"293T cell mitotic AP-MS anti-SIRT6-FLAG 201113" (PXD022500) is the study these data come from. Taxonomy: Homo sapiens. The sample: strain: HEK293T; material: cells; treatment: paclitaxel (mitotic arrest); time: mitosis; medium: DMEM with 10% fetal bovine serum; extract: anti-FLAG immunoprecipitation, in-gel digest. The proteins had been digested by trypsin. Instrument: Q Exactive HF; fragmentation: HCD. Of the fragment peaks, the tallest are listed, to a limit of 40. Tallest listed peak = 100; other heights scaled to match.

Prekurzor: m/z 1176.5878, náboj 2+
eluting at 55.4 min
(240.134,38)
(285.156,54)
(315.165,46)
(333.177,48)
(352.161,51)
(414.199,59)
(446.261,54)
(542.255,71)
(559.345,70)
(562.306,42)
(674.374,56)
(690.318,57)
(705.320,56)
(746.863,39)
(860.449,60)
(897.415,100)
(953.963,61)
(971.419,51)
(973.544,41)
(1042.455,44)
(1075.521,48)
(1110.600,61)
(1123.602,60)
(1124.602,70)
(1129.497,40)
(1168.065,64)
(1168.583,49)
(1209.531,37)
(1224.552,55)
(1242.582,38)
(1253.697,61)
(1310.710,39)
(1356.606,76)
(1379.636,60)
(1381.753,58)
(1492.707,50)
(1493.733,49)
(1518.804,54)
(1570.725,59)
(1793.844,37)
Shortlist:
- [Carbamidomethyl]-LNEQYEHASIHLWDLLEGK, 75%
Marked peaks:
285.156  b2
315.165  y3-H2O
333.177  y3
414.199  b3
446.261  y4
542.255  b4
559.345  y5
674.374  y6
690.318  b11^2+
705.320  b5
746.863  b12^2+
860.449  y7
897.415  b14^2+
953.963  b15^2+
971.419  b7
973.544  y8
1042.455  b8
1110.600  y9
1129.497  b9
1168.065  p-NH3^2+
1224.552  b10-H2O
1242.582  b10
1310.710  y11
1379.636  b11
1381.753  y12
1492.707  b12
1518.804  y13
1793.844  b14